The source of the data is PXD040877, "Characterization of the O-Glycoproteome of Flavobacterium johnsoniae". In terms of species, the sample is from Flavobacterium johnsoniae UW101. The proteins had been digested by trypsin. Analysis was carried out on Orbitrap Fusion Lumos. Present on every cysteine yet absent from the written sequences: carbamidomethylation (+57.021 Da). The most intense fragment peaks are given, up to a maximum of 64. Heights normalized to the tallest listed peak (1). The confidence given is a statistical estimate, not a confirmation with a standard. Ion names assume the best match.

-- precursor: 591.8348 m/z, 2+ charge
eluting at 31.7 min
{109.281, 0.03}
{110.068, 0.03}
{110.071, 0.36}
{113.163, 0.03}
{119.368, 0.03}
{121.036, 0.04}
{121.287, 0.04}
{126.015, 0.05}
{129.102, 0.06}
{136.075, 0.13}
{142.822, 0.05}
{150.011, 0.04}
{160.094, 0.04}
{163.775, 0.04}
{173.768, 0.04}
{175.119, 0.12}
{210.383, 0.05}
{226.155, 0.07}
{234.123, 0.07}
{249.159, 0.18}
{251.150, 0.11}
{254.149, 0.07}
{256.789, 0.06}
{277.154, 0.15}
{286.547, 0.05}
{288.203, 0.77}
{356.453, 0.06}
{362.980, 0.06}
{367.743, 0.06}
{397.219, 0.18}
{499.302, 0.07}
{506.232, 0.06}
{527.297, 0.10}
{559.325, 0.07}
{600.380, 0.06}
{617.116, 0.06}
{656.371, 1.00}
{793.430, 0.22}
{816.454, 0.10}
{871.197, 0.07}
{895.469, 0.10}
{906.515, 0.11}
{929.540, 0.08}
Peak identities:
mz,ion
175.119,y(1) +R
288.203,y(2) +L
656.371,y(6)
793.430,y(7) +H
397.219,y(7)²⁺
906.515,y(8) +I
277.154,b(2) +YL
527.297,b(4) +IH
895.469,b(8)
249.159,a(2)
499.302,a(4)
251.150,int(IH)
254.149,int(PVG)
110.071,immonium H
136.075,immonium Y
Peptide: YLIHPVGDLR
Est. probability: 99%
Modifications: none
Monoisotopic mass: 1181.6557 Da
Cleavages seen: 5 of 9
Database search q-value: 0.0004
Protein's organism: Flavobacterium johnsoniae
Termini: one end was not made by the enzyme
Stretches of unproven order: Y1-L2, P5-D8